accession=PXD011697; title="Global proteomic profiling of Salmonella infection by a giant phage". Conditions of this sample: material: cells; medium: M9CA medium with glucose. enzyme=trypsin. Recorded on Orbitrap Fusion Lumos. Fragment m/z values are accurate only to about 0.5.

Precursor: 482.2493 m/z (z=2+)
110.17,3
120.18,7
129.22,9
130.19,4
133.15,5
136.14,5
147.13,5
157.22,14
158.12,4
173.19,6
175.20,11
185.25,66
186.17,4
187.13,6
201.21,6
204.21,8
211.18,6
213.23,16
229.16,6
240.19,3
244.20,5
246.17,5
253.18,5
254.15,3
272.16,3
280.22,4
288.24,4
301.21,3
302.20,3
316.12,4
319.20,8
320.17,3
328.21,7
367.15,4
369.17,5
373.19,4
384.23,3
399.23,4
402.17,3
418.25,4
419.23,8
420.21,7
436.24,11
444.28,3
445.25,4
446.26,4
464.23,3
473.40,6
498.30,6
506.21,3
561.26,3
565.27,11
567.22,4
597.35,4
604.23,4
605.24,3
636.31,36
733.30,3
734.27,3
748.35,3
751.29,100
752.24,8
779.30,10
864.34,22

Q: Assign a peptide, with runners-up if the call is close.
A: VLDAEW[Trp->Kynurenin]AR
Posterior probability: 90%
Lower-ranked matches: -

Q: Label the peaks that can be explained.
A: 157.22 [y1-H2O] | 175.20 [y1] | 185.25 [a2] | 213.23 [b2] | 229.16 [y2-NH3] | 246.17 [y2] | 328.21 [b3] | 399.23 [b4] | 418.25 [y3-H2O] | 419.23 [y3-NH3] | 436.24 [y3] | 565.27 [y4] | 636.31 [y5] | 733.30 [y6-H2O] | 734.27 [y6-NH3] | 751.29 [y6] | 752.24 [y6 M+1] | 864.34 [y7]